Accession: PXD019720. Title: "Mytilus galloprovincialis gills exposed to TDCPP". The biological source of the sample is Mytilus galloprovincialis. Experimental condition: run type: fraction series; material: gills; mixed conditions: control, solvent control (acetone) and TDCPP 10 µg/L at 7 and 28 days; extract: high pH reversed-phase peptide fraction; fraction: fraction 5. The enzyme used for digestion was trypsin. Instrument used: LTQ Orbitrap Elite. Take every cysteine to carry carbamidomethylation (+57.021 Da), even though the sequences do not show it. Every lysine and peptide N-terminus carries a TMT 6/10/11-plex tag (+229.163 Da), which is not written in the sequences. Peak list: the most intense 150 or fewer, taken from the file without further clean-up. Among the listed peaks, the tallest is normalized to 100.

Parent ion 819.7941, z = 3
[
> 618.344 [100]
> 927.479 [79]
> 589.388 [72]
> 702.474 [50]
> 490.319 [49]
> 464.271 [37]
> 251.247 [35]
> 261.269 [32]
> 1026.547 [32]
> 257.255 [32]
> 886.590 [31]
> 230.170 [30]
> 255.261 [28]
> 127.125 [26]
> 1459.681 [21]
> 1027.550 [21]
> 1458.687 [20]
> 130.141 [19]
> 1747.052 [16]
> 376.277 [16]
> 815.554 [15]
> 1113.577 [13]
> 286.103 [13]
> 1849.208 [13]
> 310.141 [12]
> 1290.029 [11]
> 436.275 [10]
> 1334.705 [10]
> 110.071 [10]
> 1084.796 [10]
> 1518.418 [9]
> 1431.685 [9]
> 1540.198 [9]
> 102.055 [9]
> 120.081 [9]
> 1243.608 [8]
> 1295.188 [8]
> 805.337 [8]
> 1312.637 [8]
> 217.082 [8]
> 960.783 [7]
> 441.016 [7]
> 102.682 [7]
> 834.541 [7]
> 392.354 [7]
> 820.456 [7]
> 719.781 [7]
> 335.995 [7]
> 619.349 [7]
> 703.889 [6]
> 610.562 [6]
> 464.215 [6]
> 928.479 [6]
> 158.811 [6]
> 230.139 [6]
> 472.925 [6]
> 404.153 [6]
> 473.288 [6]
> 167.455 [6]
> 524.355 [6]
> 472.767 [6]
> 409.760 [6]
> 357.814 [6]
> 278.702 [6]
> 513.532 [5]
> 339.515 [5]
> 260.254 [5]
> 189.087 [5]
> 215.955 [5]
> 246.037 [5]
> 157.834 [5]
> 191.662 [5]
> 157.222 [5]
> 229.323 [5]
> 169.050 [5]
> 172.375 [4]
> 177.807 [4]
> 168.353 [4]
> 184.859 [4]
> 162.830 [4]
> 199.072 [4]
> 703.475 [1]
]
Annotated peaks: y1 at 376.277; y2 at 490.319; y3 at 589.388; y4 at 702.474; y5 at 815.554; y6 at 886.590; b2 at 464.271; b4 at 618.344; b7 at 927.479; b8 at 1026.547; b9 at 1113.577; b12 at 1458.687; y2-NH3 at 473.288; a2 at 436.275; int. SE-CO at 189.087; int. SE-H2O at 199.072; int. SE at 217.082; int. PPD at 310.141; int. PGPPD at 464.215; immonium E at 102.055; immonium F at 120.081; cleaved tag at 230.170; reporter at 127.125; reporter at 130.141; b4 iso1 at 619.349; y4 iso1 at 703.475; b7 iso1 at 928.479; b8 iso1 at 1027.550; b12 iso1 at 1459.681
Best hit: SFPGPPDVSESEIALLVNK
Reliability: 99%
Runners-up: nothing close
Monoisotopic mass: 2456.3568 Da
Precursor mass error: +1.5 ppm
Share of listed intensity explained: 60%
Backbone bonds with an ion: 12 of 18
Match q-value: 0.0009
Protein: Uncharacterized protein (MGAL_10B048345, A0A8B6EE40)
Protein positions: 362-380
Organism: Mytilus galloprovincialis
Order not fixed by the main ion series: S1-F2, P3-G4, P5-D7, E10-E12